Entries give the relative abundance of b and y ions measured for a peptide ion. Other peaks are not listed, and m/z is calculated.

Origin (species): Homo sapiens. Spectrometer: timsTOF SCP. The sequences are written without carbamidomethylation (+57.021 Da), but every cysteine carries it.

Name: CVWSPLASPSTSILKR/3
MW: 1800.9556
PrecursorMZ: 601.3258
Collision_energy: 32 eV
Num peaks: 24
260.106 47 b2
359.235 38 y6++
416.298 26 y3
446.186 59 b3
451.277 100 y8++
494.793 37 y9++
529.382 15 y4
530.311 34 y10++
533.218 80 b4
586.854 17 y11++
616.414 14 y5
630.270 48 b5
635.380 13 y12++
678.896 85 y13++
717.462 39 y6
743.354 15 b6
771.936 31 y14++
804.494 27 y7
814.392 29 b7
814.429 19 b15++
901.547 57 y8
988.579 56 y9
1059.616 42 y10
1172.700 19 y11

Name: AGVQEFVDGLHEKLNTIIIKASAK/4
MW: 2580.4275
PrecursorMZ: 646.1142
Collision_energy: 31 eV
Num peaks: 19
228.134 100 b3
305.182 27 y3
309.203 100 y6++
356.193 86 b4
376.219 92 y4
422.287 79 y8++
485.235 69 b5
504.314 61 y5
577.285 61 b11++
617.398 66 y6
705.854 61 b13++
714.943 87 y13++
730.482 54 y7
731.372 95 b7
762.396 32 b14++
819.418 60 b15++
843.566 61 y8
926.039 66 y17++
975.573 62 y18++

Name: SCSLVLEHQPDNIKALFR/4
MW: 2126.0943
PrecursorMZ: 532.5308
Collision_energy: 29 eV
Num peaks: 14
248.070 50 b2
322.187 50 y2
335.102 29 b3
431.269 64 y7++
435.271 59 y3
506.309 100 y4
537.309 37 y9++
601.338 41 y10++
634.404 58 y5
669.867 47 y11++
734.389 48 y12++
840.465 41 y14++
861.531 8 y7
1073.610 16 y9

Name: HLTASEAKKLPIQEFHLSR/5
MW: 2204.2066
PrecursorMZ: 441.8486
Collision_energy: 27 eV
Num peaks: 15
251.150 69 b2
262.151 62 y2
352.198 37 b3
375.235 91 y3
423.235 56 b4
483.772 74 b9++
510.267 14 b5
512.294 55 y4
515.277 92 y8++
540.314 100 b10++
563.804 86 y9++
659.362 51 y5
710.347 76 b7
916.464 45 y7
1239.684 27 y10

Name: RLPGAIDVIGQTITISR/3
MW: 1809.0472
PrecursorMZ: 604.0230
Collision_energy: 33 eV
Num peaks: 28
262.151 41 y2
270.192 9 b2
304.698 29 b6++
362.211 22 b7++
375.235 40 y3
411.745 25 b8++
424.267 29 b4
438.251 27 y8++
468.287 72 b9++
476.283 23 y4
495.304 42 b5
496.798 35 b10++
589.367 62 y5
608.388 22 b6
611.351 35 b12++
690.414 33 y6
722.412 23 y14++
723.415 100 b7
770.938 26 y15++
818.473 21 y7
818.475 32 b16++
822.483 38 b8
875.495 43 y8
935.567 7 b9
988.579 27 y9
992.589 9 b10
1087.647 11 y10
1120.647 31 b11

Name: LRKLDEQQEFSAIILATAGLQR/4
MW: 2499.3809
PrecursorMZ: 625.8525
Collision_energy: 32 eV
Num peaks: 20
270.192 14 b2
303.178 29 y2
378.224 24 b6++
416.262 17 y3
473.283 43 y4
511.371 12 b4
544.320 24 y5
570.804 100 b9++
626.398 23 b5
644.338 33 b10++
645.368 27 y6
687.854 51 b11++
716.405 39 y7
723.373 33 b12++
755.441 26 b6
779.915 27 b13++
829.489 26 y8
836.457 34 b14++
942.573 27 y9
1014.560 6 b18++

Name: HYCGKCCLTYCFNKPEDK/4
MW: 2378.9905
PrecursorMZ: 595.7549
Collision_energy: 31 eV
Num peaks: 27
262.140 54 y2
301.130 42 b2
323.642 54 b5++
391.182 31 y3
403.657 55 b6++
439.224 100 y7++
461.160 42 b3
483.673 40 b7++
488.235 49 y4
518.182 44 b4
519.240 52 y8++
540.215 58 b8++
590.738 26 b9++
600.771 63 y9++
616.330 28 y5
646.277 41 b5
651.295 51 y10++
730.373 57 y6
752.285 19 b11++
787.853 51 y12++
825.820 37 b12++
867.868 32 y13++
877.441 32 y7
882.841 15 b13++
1037.472 36 y8
1200.535 44 y9
1301.583 12 y10